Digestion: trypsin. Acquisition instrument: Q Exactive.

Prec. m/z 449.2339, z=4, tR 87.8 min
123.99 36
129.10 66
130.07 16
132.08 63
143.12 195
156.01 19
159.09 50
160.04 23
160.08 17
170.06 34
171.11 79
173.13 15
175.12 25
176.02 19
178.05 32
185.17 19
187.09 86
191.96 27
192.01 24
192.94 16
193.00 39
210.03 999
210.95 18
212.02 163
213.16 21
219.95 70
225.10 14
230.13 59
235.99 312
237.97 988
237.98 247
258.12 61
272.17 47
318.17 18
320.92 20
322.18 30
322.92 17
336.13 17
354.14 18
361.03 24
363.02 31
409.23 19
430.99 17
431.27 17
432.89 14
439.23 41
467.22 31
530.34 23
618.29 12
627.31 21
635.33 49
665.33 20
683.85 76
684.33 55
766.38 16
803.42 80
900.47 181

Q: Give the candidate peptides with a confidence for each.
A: AVAWLESHPPAPEHPR
Assignment confidence: 99%
Could also be: none found

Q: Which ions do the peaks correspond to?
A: 143.12 a2, 900.47 y8, 803.42 y7, 171.11 b2, 683.85 y12(2+), 684.33 b13-H2O(2+), 159.09 immonium W, 635.33 y5, 272.17 y2, 175.12 y1, 627.31 y11(2+), 409.23 y3, 318.17 y5(2+)